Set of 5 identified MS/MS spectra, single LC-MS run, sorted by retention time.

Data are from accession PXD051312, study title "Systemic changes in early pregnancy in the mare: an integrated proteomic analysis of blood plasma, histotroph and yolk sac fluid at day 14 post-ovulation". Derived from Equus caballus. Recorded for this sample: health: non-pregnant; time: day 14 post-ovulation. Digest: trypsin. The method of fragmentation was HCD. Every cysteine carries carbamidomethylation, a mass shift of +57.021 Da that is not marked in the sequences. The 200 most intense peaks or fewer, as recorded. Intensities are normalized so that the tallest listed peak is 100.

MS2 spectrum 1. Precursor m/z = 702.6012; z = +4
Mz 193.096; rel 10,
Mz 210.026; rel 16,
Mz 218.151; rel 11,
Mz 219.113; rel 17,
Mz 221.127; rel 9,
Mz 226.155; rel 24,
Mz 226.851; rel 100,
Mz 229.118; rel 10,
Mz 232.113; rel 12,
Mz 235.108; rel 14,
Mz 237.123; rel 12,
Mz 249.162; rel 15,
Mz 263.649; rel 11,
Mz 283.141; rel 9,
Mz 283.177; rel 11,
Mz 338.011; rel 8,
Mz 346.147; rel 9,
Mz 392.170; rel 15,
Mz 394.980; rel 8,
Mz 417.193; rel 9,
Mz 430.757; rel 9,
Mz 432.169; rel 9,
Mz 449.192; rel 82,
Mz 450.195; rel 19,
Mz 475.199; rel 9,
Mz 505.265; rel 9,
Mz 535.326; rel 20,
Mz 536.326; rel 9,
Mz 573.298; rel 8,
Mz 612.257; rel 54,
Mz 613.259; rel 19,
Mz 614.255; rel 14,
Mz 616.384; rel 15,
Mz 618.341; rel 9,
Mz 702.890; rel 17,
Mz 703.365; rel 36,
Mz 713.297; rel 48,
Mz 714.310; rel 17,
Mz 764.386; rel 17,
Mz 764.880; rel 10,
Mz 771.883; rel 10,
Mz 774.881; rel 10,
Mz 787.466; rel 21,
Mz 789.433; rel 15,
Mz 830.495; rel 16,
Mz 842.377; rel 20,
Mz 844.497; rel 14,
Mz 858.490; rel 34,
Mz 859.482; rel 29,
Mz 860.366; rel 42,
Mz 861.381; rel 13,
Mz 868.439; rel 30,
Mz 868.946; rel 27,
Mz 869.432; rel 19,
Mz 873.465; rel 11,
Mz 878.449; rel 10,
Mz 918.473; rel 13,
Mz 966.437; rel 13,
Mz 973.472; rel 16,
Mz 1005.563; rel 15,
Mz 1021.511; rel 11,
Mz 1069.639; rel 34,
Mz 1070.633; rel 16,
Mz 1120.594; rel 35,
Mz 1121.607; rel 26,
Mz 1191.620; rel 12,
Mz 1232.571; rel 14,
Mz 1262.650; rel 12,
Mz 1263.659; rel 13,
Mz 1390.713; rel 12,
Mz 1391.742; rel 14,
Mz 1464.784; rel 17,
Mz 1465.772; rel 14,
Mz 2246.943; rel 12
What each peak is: 392.170 is y3, 449.192 is y4, 612.257 is y5, 713.297 is y6, 860.366 is y7, 973.472 is y8, 1232.571 is y10, 219.113 is b2, 787.466 is b6, 858.490 is b7, 1005.563 is b8, 1120.594 is b9, 1191.620 is b10, 1262.650 is b11, 1390.713 is b12, 868.439 is b15^2+, 432.169 is y4-NH3, 842.377 is y7-H2O, 966.437 is y17-H2O^2+, 450.195 is y4 13C, 613.259 is y5 13C, 868.946 is b15^2+ 13C, 1121.607 is b9 13C, 1263.659 is b11 13C
Best candidate: AFIRLWAFDAAQGKCVLFTYGGCR 0.99
Mods: only the fixed ones
Calculated mass: 2806.3836 Da
Precursor neutral mass: 2806.376 Da
Residues whose order the peaks leave open: A1-F2, I3-W6, G13-K14, G22-R24

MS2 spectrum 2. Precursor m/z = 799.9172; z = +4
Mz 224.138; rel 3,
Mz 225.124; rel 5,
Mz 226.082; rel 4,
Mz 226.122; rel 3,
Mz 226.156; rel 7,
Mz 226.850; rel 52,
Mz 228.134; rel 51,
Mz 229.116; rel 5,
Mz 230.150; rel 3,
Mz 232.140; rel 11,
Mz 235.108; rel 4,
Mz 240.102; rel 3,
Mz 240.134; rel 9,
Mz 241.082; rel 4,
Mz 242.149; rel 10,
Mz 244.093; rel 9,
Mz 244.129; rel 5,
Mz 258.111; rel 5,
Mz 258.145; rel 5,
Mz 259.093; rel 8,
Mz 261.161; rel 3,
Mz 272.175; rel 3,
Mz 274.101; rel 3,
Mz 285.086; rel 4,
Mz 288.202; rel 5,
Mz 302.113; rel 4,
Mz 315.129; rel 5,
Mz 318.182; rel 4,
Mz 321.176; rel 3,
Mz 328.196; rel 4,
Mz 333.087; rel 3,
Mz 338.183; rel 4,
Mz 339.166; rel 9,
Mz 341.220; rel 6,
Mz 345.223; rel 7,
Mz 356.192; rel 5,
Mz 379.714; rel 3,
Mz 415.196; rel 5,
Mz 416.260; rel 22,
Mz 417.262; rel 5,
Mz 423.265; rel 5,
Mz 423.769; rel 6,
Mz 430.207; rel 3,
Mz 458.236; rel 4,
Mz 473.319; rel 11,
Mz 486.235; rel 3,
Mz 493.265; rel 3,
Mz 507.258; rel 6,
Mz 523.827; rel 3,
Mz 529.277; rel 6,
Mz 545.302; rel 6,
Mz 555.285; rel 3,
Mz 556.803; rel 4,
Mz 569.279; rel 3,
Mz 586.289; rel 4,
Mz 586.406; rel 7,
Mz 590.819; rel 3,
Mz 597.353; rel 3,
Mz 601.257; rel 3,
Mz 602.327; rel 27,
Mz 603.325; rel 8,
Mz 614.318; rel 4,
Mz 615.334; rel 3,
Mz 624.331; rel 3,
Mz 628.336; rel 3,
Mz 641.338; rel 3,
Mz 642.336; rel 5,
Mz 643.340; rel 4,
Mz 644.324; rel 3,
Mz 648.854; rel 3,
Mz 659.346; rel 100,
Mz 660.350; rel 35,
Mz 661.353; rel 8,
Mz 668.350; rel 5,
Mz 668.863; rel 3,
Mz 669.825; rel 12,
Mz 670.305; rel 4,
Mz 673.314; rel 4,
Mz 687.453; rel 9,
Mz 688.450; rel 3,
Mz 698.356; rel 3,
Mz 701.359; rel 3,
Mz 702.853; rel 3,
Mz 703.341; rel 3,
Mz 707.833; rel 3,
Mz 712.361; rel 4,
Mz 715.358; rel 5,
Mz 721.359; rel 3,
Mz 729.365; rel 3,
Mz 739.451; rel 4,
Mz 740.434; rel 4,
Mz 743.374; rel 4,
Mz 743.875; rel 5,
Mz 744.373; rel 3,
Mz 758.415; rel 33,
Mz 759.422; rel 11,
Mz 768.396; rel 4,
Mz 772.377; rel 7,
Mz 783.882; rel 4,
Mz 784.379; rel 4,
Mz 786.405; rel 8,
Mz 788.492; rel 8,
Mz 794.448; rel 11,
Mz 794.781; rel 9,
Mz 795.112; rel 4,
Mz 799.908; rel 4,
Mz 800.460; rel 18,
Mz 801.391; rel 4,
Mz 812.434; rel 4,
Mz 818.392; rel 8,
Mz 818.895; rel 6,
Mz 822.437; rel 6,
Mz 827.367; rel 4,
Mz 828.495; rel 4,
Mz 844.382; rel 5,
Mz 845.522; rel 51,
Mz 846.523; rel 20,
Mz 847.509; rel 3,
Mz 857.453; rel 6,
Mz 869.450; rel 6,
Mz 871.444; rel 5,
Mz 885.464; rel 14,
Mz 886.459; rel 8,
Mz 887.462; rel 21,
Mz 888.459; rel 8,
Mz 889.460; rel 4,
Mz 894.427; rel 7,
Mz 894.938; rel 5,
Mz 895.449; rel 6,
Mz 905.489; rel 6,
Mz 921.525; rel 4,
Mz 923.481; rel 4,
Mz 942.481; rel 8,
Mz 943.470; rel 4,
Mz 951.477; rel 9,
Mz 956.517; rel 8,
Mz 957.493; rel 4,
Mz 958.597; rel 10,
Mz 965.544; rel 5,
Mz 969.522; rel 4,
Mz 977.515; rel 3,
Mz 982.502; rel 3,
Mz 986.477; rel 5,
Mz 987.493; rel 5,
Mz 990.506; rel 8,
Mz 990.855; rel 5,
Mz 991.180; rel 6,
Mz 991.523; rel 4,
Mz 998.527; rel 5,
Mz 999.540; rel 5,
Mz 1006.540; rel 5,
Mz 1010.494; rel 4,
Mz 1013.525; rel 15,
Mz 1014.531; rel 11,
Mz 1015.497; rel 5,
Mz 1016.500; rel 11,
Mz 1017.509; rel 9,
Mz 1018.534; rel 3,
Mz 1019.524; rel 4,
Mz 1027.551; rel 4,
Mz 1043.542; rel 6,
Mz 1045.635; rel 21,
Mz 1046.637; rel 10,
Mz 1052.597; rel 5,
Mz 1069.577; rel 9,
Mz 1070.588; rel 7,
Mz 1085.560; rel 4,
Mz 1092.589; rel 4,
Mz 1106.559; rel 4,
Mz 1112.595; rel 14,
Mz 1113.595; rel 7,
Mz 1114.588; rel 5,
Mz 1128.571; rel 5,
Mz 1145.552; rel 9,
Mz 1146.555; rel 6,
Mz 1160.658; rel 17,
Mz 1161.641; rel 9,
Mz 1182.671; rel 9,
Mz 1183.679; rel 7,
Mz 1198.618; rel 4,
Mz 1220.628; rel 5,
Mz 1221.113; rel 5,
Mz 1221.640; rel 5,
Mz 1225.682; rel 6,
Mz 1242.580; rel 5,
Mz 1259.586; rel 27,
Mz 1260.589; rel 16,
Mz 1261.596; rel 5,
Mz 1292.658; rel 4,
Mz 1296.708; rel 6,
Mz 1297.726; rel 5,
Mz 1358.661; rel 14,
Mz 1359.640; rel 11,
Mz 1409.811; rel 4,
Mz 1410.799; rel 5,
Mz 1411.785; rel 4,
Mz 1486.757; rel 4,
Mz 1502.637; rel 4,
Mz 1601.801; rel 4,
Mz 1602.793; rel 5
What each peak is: 232.140 is y2, 345.223 is y3, 416.260 is y4, 545.302 is y5, 602.327 is y6, 659.346 is y7, 758.415 is y8, 379.714 is y8^2+, 887.462 is y9, 1016.500 is y10, 1145.552 is y11, 1259.586 is y12, 1358.661 is y13, 1486.757 is y14, 743.875 is y14^2+, 1601.801 is y15, 894.427 is y16^2+, 986.477 is y18^2+, 1092.589 is y20^2+, 990.506 is y28^3+, 228.134 is b2, 341.220 is b3, 614.318 is b6, 871.444 is b8, 942.481 is b9, 1013.525 is b10, 507.258 is b10^2+, 1112.595 is b11, 556.803 is b11^2+, 1225.682 is b12, 1296.708 is b13, 648.854 is b13^2+, 1409.811 is b14, 969.522 is b18^2+, 951.477 is b27^3+, 328.196 is y3-NH3, 641.338 is y7-H2O, 321.176 is y7-H2O^2+, 869.450 is y9-H2O, 1242.580 is y12-NH3, 226.082 is int(NE-H2O), 229.116 is int(EV), 230.150 is int(EK-CO), 240.134 is int(EK-H2O), 241.082 is int(EE-H2O), 242.149 is int(QL), 244.093 is int(NE), 244.129 is int(DK), 258.111 is int(GEA), 258.145 is int(EK), 259.093 is int(EE), 274.101 is int(SGE), 302.113 is int(WD), 315.129 is int(GGEA), 415.196 is int(LWD), 430.207 is int(WDK), 486.235 is int(ALWD), 529.277 is int(WDKV), 417.262 is y4 13C, 660.350 is y7 13C, 661.353 is y7 13C2, 744.373 is y14^2+ 13C, 759.422 is y8 13C, 888.459 is y9 13C, 889.460 is y9 13C2, 1014.531 is b10 13C, 1017.509 is y10 13C, 1113.595 is b11 13C, 1146.555 is y11 13C, 1260.589 is y12 13C, 1261.596 is y12 13C2, 1602.793 is y15 13C
Best candidate: VQLSGEEKAAVLALWDKVNEEEVGGEALGR 0.99
Mods: none
Calculated mass: 3195.6412 Da
Organism: Equus caballus
Precursor neutral mass: 3195.640 Da
Residues whose order the peaks leave open: V1-Q2, S4-E6, E7-K8, G29-R30

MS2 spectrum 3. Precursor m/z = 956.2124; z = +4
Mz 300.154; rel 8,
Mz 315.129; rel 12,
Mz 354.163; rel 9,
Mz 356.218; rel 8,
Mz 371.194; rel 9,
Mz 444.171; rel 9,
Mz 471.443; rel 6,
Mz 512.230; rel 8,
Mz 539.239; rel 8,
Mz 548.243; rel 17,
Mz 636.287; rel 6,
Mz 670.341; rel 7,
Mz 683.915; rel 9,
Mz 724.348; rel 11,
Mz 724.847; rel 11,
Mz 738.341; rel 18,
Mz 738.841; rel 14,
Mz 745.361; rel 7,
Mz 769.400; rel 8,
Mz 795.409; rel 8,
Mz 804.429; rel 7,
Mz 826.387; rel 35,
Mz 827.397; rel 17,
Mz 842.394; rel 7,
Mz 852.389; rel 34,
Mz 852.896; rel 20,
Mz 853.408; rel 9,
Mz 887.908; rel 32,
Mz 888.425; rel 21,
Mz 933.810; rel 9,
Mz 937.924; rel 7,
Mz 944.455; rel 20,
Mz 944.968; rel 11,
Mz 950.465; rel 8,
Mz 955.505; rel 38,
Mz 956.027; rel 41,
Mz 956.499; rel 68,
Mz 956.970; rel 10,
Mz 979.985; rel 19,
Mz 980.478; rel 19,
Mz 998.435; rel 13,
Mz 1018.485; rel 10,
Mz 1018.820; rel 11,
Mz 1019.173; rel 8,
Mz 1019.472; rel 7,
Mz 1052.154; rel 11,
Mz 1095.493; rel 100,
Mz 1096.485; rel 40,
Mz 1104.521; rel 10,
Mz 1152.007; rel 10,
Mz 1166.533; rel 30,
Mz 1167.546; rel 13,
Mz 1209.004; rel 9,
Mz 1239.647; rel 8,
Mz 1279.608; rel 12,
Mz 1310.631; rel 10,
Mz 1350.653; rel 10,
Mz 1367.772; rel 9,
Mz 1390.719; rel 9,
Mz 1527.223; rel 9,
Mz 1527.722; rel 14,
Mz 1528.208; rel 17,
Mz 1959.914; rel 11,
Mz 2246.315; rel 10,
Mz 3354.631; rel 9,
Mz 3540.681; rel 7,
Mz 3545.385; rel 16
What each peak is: 826.387 is y7, 998.435 is y9, 1095.493 is y10, 548.243 is y10^2+, 1166.533 is y11, 1279.608 is y12, 1350.653 is y13, 315.129 is b3, 444.171 is b4, 670.341 is b6, 769.400 is b7, 1959.914 is b18, 1527.223 is b29^2+, 1018.485 is b29^3+, 724.348 is y14-H2O^2+, 539.239 is b5-H2O, 300.154 is int(LDA), 356.218 is int(ELL), 371.194 is int(QEL), 724.847 is y14-H2O^2+ 13C, 827.397 is y7 13C, 1018.820 is b29^3+ 13C, 1167.546 is y11 13C, 1527.722 is b29^2+ 13C
Best candidate: GEQELLVPMSSAYPDRVSFHLDALAPGDGGLYTCR 0.90
Mods: only the fixed ones
Calculated mass: 3820.8189 Da
Organism: Equus caballus
Precursor neutral mass: 3820.820 Da
Residues whose order the peaks leave open: G1-Q3, P8-S18, F19-D22, G27-D28, G30-R35

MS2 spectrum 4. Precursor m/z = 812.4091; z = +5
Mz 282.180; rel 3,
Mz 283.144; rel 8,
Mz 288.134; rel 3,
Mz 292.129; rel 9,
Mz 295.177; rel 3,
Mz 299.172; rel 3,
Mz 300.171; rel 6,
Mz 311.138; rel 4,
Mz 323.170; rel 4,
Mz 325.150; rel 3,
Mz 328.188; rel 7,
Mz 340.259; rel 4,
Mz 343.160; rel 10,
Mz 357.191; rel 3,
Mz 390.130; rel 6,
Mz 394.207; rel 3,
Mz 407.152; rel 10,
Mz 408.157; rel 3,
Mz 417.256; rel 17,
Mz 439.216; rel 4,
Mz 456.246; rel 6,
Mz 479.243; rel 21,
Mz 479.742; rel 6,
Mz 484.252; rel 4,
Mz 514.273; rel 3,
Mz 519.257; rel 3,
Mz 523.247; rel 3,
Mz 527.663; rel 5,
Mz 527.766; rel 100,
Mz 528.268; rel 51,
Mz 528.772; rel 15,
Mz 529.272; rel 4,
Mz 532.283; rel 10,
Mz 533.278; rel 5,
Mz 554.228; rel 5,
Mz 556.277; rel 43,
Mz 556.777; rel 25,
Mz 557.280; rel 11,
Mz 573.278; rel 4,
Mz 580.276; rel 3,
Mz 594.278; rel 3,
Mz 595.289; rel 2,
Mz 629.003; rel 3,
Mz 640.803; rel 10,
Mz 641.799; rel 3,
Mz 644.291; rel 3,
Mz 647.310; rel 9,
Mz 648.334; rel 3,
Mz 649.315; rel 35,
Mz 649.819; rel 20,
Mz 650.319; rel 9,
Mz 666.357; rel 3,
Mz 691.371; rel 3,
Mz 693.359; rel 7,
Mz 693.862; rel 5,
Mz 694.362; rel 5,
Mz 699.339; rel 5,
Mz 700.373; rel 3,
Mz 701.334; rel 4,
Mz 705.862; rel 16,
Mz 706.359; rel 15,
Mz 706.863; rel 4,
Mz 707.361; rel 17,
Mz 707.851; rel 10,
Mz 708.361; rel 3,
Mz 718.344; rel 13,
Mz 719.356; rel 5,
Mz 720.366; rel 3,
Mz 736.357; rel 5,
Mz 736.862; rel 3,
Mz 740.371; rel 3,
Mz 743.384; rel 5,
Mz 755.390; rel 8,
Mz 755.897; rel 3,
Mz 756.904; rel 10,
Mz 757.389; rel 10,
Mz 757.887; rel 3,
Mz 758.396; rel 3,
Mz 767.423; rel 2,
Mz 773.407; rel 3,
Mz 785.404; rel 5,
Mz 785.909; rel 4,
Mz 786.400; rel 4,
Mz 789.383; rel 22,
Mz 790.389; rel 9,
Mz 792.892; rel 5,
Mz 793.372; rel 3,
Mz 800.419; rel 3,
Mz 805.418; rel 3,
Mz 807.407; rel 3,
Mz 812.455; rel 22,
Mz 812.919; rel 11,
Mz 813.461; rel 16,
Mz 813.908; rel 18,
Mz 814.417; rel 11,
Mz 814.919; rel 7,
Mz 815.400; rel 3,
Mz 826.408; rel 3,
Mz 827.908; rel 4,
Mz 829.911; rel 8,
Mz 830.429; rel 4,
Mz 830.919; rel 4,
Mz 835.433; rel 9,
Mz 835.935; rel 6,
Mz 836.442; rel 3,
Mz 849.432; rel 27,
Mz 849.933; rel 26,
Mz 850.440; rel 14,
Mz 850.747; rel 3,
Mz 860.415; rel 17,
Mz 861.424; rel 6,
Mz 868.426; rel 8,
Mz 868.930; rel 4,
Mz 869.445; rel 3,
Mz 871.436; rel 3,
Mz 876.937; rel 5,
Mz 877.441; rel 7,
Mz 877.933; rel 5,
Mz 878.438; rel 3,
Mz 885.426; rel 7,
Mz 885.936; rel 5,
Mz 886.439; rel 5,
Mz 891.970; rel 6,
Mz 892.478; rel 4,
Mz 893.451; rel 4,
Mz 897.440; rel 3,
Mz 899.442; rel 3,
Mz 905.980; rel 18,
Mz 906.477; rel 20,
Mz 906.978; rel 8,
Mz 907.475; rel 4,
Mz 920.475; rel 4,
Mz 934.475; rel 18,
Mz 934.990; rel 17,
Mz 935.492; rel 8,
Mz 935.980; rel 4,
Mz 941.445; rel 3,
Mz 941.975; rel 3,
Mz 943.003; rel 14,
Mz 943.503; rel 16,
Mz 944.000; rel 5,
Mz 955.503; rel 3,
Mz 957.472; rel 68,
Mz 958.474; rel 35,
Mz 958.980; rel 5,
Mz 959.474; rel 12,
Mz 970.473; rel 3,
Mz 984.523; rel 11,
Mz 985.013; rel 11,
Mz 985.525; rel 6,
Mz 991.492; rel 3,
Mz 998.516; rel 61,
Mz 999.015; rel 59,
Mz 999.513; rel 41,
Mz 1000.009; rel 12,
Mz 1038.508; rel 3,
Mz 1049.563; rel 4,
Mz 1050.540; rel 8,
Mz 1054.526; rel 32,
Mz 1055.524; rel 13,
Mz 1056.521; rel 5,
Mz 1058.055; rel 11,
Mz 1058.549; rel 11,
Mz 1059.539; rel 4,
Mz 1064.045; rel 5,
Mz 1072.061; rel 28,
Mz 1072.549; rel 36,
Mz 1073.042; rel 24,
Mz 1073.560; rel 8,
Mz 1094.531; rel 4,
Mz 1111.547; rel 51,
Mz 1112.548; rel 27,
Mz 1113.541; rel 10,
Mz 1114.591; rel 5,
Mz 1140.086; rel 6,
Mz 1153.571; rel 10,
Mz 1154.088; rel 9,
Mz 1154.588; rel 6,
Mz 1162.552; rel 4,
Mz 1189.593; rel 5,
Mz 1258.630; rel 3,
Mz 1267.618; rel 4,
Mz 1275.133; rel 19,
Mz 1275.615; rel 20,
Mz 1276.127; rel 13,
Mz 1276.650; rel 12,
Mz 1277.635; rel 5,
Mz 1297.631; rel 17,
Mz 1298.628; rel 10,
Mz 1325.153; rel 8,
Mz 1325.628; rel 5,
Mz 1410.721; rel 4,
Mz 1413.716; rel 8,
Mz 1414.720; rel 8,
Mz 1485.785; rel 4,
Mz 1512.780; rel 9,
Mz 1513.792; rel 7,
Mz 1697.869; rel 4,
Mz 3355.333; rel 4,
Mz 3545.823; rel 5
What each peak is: 417.256 is y3, 532.283 is y4, 647.310 is y5, 718.344 is y6, 789.383 is y7, 860.415 is y8, 957.472 is y9, 479.243 is y9^2+, 1054.526 is y10, 527.766 is y10^2+, 1111.547 is y11, 556.277 is y11^2+, 1297.631 is y12, 649.315 is y12^2+, 1410.721 is y13, 705.862 is y13^2+, 755.390 is y14^2+, 876.937 is y16^2+, 340.259 is b3, 1276.650 is b11, 1413.716 is b12, 707.361 is b12^2+, 1512.780 is b13, 756.904 is b13^2+, 785.404 is b14^2+, 1697.869 is b16, 849.432 is b16^2+, 905.980 is b17^2+, 934.475 is b18^2+, 998.516 is b19^2+, 1072.061 is b20^2+, 1153.571 is b21^2+, 1275.133 is b23^2+, 514.273 is y4-H2O, 519.257 is y10-NH3^2+, 1094.531 is y11-NH3, 640.803 is y12-NH3^2+, 868.426 is y16-NH3^2+, 1258.630 is b11-H2O, 283.144 is int(FY-CO), 292.129 is int(YQ), 299.172 is int(LGQ), 300.171 is int(LW), 311.138 is int(FY), 323.170 is int(GPPA), 328.188 is int(DVL), 343.160 is int(QDV), 357.191 is int(LWG), 456.246 is int(QDVL), 523.247 is int(PPAAAD), 554.228 is int(FYQD), 479.742 is y9^2+ 13C, 528.268 is y10^2+ 13C, 528.772 is y10^2+ 13C2, 529.272 is y10^2+ 13C3, 556.777 is y11^2+ 13C, 557.280 is y11^2+ 13C2, 649.819 is y12^2+ 13C, 650.319 is y12^2+ 13C2, 706.359 is y13^2+ 13C, 706.863 is y13^2+ 13C2, 755.897 is y14^2+ 13C, 785.909 is b14^2+ 13C, 790.389 is y7 13C, 849.933 is b16^2+ 13C, 850.440 is b16^2+ 13C2, 861.424 is y8 13C, 868.930 is y16-NH3^2+ 13C, 877.441 is y16^2+ 13C, 906.477 is b17^2+ 13C, 906.978 is b17^2+ 13C2, 907.475 is b17^2+ 13C3, 958.474 is y9 13C, 959.474 is y9 13C2, 999.015 is b19^2+ 13C, 999.513 is b19^2+ 13C2, 1000.009 is b19^2+ 13C3, 1055.524 is y10 13C, 1056.521 is y10 13C2, 1112.548 is y11 13C, 1298.628 is y12 13C, 1414.720 is b12 13C, 1513.792 is b13 13C
Best candidate: LLLQDTDRFSSHVGGALGQFYQDVLWGPPAAADDNKR 0.99
Mods: none
Calculated mass: 4057.0082 Da
Organism: Equus caballus
Precursor neutral mass: 4057.009 Da
Residues whose order the peaks leave open: Q4-S11, G15-A16, Q22-D23, N35-R37

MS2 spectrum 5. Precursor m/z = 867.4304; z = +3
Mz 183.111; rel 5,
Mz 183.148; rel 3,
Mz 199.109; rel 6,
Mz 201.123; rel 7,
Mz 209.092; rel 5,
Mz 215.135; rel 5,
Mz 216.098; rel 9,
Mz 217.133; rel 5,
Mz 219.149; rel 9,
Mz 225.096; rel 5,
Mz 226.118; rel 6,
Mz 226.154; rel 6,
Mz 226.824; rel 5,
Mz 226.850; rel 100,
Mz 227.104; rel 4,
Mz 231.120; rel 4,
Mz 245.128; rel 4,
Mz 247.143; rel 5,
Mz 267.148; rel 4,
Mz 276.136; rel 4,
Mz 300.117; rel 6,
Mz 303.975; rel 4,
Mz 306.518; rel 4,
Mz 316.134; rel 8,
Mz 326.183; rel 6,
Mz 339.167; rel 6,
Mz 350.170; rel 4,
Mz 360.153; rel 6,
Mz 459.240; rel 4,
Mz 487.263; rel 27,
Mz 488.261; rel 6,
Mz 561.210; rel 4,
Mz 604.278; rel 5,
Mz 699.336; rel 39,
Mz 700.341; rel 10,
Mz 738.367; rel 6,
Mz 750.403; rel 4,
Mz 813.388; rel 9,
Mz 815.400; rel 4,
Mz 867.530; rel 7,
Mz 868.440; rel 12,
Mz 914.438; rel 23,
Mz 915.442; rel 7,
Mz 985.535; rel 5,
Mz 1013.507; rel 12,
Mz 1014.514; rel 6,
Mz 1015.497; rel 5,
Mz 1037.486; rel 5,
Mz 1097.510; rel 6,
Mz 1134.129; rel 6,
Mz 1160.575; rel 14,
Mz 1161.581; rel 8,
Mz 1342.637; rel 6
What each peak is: 487.263 is y5, 699.336 is y7, 350.170 is y7^2+, 813.388 is y8, 914.438 is y9, 1013.507 is y10, 1160.575 is y11, 738.367 is b6, 1097.510 is b9, 326.183 is y3-NH3, 267.148 is a2, 316.134 is int(PAM[+15.9949]), 604.278 is int(PFDLM), 700.341 is y7 13C, 915.442 is y9 13C, 1014.514 is y10 13C, 1161.581 is y11 13C
Best candidate: FFKPAM[+15.9949]PFDLMVFVTNPDGSPAR 0.90
Mods: oxidation on M6
Calculated mass: 2599.2603 Da
Organism: Equus caballus
Precursor neutral mass: 2599.269 Da
Residues whose order the peaks leave open: F1-M6, P7-D9, L10-V12, P17-D18, G19-R23